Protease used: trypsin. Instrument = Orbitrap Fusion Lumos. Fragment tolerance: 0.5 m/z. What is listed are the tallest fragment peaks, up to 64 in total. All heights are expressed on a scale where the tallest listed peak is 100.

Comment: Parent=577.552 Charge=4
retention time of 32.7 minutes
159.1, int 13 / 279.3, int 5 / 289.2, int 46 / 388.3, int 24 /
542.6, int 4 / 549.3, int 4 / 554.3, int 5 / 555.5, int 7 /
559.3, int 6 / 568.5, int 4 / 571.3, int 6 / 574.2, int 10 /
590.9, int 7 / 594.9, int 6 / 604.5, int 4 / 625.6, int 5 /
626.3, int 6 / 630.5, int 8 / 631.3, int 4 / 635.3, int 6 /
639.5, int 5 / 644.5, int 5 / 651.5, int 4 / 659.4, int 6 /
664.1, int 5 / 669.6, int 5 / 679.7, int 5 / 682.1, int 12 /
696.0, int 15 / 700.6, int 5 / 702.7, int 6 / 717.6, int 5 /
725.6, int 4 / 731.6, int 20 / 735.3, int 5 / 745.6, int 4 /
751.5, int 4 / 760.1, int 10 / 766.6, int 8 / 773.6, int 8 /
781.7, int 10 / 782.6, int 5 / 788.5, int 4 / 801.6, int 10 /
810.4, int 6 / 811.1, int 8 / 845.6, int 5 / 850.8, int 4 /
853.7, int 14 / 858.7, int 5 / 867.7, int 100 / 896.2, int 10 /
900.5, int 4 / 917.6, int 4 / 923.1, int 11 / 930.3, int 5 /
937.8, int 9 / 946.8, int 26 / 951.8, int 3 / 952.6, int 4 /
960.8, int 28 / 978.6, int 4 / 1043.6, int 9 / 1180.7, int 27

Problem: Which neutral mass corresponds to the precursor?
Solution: From (m/z − 1.00728) × 4 we get 2306.179 Da.

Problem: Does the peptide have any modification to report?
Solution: No, none.

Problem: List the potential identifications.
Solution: SDVLTERLEHPIATGNWVGGR (high)

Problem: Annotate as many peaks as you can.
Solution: y3 289.2 | y4 388.3 | y5 574.2 | y9 917.6 | b9 1043.6 | b10 1180.7 | b10²⁺ 590.9 | b11²⁺ 639.5 | b12²⁺ 696.0 | b13²⁺ 731.6 | b15²⁺ 810.4 | b16²⁺ 867.7 | b17²⁺ 960.8 | y9-NH3 900.5 | b11-H2O²⁺ 630.5 | b15-H2O²⁺ or b7 801.6 | imm. W 159.1

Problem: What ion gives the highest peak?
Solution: The ion b16²⁺ gives the peak at m/z 867.7; it corresponds to the first 16 residues (SDVLTERLEHPIATGN), charge 2+.

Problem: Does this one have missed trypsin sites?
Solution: The chain stayed uncut after R7, which makes 1.

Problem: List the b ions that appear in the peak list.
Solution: b9, b10, b11, b12, b13, b15, b16 and b17.